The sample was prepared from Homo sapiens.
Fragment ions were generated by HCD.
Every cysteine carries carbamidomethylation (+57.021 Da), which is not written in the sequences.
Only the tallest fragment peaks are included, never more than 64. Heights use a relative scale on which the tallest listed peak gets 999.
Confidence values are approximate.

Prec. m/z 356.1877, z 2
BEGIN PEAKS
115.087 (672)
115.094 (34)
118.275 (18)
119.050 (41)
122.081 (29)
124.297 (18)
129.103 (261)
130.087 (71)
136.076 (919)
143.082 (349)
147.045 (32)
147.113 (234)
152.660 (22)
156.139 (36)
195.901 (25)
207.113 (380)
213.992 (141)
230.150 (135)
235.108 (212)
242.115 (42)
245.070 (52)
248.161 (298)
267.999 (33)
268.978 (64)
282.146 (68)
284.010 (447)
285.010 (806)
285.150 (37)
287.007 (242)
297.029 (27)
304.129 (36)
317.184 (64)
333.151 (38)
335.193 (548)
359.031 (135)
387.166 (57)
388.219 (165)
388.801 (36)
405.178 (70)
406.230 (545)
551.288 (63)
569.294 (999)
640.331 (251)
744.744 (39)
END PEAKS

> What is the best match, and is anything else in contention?
AAYASTK
Probability: 0.99

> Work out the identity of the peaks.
{"569.29": "y5", "136.08": "imm. Y", "115.09": "a2", "335.19": "y3", "406.23": "y4", "207.11": "internal AY-CO", "143.08": "b2", "248.16": "y2", "129.10": "y1-H2O", "640.33": "y6", "147.11": "y1", "235.11": "internal AY", "388.22": "y4-H2O", "230.15": "y2-H2O", "130.09": "y1-NH3", "317.18": "y3-H2O", "551.29": "y5-H2O", "285.15": "y5++"}

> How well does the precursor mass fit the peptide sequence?
m/z (calc) = 356.1872; error = +1.3 ppm.

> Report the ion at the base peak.
m/z 569.294: y5, the last 5 residues (YASTK), charge 1+.

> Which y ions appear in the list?
y1, y2, y3, y4, y5 and y6.

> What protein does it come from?
Perilipin-3 (PLIN3, O60664), residues 44 to 50.